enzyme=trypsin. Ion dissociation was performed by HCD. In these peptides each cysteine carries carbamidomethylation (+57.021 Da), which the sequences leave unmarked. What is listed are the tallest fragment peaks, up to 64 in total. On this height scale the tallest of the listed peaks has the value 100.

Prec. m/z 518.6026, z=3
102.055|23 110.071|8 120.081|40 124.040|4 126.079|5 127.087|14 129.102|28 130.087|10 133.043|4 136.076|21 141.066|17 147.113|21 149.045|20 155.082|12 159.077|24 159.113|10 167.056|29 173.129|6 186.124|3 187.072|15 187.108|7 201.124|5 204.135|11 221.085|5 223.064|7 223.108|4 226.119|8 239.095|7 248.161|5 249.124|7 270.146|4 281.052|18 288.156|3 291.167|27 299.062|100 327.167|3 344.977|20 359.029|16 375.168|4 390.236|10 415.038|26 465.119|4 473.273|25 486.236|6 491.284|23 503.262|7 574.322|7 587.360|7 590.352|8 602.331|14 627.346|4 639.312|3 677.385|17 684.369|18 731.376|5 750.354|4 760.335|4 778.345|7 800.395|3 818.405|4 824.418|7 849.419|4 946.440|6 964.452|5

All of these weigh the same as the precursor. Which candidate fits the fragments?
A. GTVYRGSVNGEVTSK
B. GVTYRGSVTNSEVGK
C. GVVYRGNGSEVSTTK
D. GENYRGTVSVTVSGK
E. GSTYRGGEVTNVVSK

GENYRGTVSVTVSGK, option D. Looking at matched b and y ions, we get 2 for A, 2 for B, 2 for C, 12 for D and 1 for E.

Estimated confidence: 99%
Fragment assignments:
* 102.055 = E immonium
* 129.102 = y1-H2O
* 130.087 = y1-NH3
* 136.076 = Y immonium
* 147.113 = y1
* 159.077 = a2
* 186.124 = y2-H2O
* 187.072 = b2
* 187.108 = y2-NH3
* 204.135 = y2
* 270.146 = int(TVS-H2O)
* 288.156 = int(TVS)
* 291.167 = y3
* 390.236 = y4
* 473.273 = y5-H2O
* 491.284 = y5
* 590.352 = y6
* 627.346 = y12^2+
* 677.385 = y7
* 684.369 = y13^2+
* 750.354 = a7
* 760.335 = b7-H2O
* 778.345 = b7
* 946.440 = b9-H2O
* 964.452 = b9